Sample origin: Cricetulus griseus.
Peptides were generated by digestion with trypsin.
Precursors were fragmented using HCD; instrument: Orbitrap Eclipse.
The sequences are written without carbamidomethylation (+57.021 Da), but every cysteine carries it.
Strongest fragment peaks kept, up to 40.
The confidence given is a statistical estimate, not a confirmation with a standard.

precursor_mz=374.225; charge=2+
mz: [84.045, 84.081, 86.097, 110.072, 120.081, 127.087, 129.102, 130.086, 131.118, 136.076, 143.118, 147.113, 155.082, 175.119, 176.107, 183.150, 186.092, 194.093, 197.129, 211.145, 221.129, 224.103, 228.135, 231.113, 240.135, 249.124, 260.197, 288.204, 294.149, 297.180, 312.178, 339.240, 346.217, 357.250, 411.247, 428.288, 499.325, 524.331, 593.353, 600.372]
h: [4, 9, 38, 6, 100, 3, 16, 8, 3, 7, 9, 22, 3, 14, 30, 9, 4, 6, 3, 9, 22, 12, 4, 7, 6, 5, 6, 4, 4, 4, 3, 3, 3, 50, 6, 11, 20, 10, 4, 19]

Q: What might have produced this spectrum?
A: FTAAPLK [0.99]

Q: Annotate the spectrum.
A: Imm-K-NH3 84.081, Imm-L/I 86.097, Imm-F 120.081, y1-H2O 129.102, y1-NH3 130.086, y1 147.113, int PL-CO 183.150, int PL 211.145, a2 221.129, b2-H2O 231.113, int AAP 240.135, b2 249.124, y2 260.197, y3-H2O 339.240, y3 357.250, y4 428.288, y5 499.325, y6 600.372

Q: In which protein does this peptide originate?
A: Metaxin-1 (Mtx1, A0A9J7J7U0), residues 214 to 220; number of other genes with the same peptide: 1.

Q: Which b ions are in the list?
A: b2.

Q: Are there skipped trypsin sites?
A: There are none.

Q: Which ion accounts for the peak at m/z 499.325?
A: Ion y5 is the peak at m/z 499.325: the last 5 residues (AAPLK), charge 1+.